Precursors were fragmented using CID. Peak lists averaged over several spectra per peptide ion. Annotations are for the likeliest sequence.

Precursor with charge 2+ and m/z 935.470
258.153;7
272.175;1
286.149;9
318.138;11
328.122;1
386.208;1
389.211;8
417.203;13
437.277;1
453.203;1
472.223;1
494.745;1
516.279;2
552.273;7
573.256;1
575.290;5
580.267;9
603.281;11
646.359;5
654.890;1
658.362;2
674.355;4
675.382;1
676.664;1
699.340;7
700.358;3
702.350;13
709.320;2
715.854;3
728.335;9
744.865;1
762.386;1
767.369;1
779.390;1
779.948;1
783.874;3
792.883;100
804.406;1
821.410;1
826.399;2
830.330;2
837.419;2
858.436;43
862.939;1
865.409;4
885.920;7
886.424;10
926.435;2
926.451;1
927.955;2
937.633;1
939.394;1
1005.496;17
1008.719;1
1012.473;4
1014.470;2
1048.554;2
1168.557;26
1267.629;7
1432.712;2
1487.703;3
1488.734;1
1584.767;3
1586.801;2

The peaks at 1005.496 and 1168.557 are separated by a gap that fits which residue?
The peaks are 163.061 apart, matching tyrosine (Y) with residue mass 163.063.

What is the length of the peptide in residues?
15 amino acid residues.

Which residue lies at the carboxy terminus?
R, arginine.

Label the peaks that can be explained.
y3 386.208 | y5 646.359 | y7 858.436 | y8 1005.496 | y9 1168.557 | y10 1267.629 | y11^2 715.854 | y12 1487.703 | y13 1584.767 | y13^2 792.883 | y14^2 885.920 | b2 286.149 | b5 603.281 | b6 702.350 | b7 865.409 | b8 1012.473 | y8-NH3^2 494.745 | y13-H2O^2 783.874 | a2 258.153 | a5 575.290 | a6 674.355 | a7 837.419 | prec-H2O^2 926.451 | internal PGY 318.138 | internal PGYV 417.203 | internal YVYF 573.256 | internal PGYVY 580.267 | y14^2 iso1 886.424

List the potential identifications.
  VWPGYVYFPDFLNPR (99%)

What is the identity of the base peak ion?
That peak, m/z 792.883, is y13^2: the last 13 residues (PGYVYFPDFLNPR), charge 2+.